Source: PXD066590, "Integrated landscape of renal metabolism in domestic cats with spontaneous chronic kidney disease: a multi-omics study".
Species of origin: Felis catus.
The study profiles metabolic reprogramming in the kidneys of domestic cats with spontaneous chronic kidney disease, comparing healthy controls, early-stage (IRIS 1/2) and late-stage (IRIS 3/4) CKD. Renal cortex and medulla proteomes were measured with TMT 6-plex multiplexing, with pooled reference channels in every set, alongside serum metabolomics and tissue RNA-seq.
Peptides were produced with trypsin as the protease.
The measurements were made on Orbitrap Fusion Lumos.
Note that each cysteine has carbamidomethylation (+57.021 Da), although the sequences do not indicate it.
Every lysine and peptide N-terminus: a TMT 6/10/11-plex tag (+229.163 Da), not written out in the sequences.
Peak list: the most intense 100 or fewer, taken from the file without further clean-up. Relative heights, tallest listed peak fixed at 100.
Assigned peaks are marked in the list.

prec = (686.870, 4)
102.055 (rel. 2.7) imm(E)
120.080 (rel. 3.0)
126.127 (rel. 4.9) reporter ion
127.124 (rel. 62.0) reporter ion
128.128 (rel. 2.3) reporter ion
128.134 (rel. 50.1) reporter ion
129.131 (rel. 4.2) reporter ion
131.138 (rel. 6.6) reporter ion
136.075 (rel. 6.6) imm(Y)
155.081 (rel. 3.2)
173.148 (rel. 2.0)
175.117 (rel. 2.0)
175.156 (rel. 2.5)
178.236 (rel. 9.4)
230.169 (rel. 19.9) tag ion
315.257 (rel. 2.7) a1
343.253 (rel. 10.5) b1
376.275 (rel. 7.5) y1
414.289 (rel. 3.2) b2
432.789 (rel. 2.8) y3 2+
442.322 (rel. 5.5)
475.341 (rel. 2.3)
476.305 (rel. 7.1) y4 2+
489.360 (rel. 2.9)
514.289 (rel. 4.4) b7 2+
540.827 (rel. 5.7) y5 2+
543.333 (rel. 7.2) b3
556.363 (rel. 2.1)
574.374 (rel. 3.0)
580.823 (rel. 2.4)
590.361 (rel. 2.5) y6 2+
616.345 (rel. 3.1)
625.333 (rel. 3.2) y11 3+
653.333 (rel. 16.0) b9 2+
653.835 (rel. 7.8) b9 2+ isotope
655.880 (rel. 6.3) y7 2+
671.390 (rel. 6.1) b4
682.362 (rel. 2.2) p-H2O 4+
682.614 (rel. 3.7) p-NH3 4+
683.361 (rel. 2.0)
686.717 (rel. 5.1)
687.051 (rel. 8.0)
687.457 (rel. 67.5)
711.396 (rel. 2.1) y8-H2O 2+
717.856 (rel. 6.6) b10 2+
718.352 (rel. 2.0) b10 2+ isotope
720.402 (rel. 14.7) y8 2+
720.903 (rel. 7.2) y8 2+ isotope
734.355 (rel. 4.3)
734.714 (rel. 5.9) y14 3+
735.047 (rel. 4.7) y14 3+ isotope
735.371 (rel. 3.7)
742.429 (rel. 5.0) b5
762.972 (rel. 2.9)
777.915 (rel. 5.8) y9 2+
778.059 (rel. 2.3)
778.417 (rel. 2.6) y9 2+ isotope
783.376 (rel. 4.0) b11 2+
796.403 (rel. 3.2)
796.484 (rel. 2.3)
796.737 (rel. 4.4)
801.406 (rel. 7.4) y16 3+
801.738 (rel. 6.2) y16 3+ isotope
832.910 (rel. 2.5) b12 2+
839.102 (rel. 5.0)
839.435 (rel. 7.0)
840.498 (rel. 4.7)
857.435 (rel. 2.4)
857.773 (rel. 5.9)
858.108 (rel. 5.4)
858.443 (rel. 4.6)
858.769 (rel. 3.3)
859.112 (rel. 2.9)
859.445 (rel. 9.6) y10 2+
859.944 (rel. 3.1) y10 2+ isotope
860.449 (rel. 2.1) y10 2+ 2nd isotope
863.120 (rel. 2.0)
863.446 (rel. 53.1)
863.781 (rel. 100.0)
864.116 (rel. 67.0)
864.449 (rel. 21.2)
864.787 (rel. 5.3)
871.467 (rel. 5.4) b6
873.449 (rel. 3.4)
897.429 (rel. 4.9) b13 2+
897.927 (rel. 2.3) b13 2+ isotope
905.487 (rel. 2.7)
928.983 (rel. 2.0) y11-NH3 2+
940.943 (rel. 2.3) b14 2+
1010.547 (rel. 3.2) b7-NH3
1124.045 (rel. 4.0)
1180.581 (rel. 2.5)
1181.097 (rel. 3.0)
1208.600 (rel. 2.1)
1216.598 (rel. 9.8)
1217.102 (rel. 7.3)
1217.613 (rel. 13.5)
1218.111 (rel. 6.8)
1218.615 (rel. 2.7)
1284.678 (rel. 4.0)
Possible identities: {"LAEQAERYDEMVESMKK": 0.99}
PTMs: only the fixed ones | Chemical formula: C110[13C]12H201N26[15N]3O37S2 | Calculated mass: 2743.4493 Da | Matched intensity: 42% | Bonds covered: 15 of 16 | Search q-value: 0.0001 | Precursor neutral mass: 2743.451 Da | Residues whose order the peaks leave open: M15-K16